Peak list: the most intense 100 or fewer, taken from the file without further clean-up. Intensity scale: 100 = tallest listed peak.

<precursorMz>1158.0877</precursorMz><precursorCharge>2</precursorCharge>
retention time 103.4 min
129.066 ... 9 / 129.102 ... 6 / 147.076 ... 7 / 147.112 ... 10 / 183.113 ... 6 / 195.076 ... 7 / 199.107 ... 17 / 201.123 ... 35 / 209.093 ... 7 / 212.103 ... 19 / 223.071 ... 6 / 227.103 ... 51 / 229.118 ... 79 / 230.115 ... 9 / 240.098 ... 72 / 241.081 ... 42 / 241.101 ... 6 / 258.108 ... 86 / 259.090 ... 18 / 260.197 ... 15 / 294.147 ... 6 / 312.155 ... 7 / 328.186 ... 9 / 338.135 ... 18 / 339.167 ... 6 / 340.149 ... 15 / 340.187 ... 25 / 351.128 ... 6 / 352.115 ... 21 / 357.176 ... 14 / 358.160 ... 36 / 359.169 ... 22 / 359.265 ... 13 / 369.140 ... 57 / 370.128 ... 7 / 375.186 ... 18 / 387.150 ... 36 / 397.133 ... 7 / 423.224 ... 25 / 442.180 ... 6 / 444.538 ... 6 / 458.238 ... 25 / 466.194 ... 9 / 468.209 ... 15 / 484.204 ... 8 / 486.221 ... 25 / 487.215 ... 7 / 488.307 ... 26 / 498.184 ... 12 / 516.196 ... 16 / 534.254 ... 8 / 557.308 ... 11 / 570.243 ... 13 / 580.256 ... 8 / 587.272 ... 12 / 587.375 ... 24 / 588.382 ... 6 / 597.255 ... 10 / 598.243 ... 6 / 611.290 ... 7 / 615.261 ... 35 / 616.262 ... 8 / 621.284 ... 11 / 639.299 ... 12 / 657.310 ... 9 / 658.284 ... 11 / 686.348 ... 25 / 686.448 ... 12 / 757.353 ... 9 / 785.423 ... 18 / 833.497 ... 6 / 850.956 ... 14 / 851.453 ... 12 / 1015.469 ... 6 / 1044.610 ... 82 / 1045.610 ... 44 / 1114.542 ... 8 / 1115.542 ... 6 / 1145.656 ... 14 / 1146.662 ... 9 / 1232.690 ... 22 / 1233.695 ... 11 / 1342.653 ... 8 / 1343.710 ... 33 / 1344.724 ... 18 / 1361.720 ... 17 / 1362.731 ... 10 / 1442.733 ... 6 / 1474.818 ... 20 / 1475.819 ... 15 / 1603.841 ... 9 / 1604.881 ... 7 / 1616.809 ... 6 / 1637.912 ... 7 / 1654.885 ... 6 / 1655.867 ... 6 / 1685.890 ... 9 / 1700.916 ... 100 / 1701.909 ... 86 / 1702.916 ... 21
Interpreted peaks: y_1-18 129.102, y_1 147.112, int. TP 199.107, a_2 201.123, int. EP-18 209.093, int. PN 212.103, int. EP 227.103, b_2 229.118, int. EQ-28 230.115, int. EQ-18 240.098, int. EQ-18 isotope 241.101, int. EQ 258.108, y_2 260.197, int. VVE 328.186, b_3-18 340.149, int. PEL 340.187, b_3 358.160, int. PNF 359.169, y_3 359.265, int. EEQ-18 369.140, int. EEQ 387.150, int. PNFV 458.238, b_4-18 468.209, int. EQEP 484.204, b_4 486.221, y_4 488.307, int. EEQE 516.196, int. PNFVV 557.308, y_5 587.375, y_5 isotope 588.382, b_5-18 597.255, b_5-17 598.243, b_5 615.261, b_5 isotope 616.262, int. PELT[Formyl]ST 657.310, int. PNFVVE 686.348, y_6 686.448, y_15^2 850.956, y_15^2 isotope 851.453, y_9 1044.610, y_9 isotope 1045.610, y_10 1145.656, y_10 isotope 1146.662, y_11 1232.690, y_11 isotope 1233.695, y_12-18 1343.710, y_12-18 isotope 1344.724, y_12 1361.720, y_12 isotope 1362.731, y_13 1474.818, y_13 isotope 1475.819, y_14 1603.841, y_15 1700.916, y_15 isotope 1701.909, y_15 2nd isotope 1702.916
ID: VEEQEPELT[Formyl]STPNFVVEVIK
Est. probability: 90%
Close rivals: none
PTMs: formylation on T9
Elemental formula: C103H163N23O37
Mass error: +1.2 ppm
Intensity explained: 76%
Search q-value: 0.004
Organism: Homo sapiens
Order not fixed by the main ion series: V1-E2, P12-F14

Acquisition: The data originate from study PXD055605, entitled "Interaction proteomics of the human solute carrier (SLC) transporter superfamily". The biological material was derived from Homo sapiens. Experimental condition: strain: HEK 293 Jump In T-REx; material: cells; genotype: overexpression of strep-HA-tagged SLC15A3; treatment: doxycycline induction; dose: 1 µg/mL doxycycline; time: 24 h induction; medium: high-glucose DMEM with 10% FBS; extract: StrepTactin affinity purification. Protein digestion was performed with trypsin. The instrument in this experiment was Q Exactive; ions were fragmented by HCD.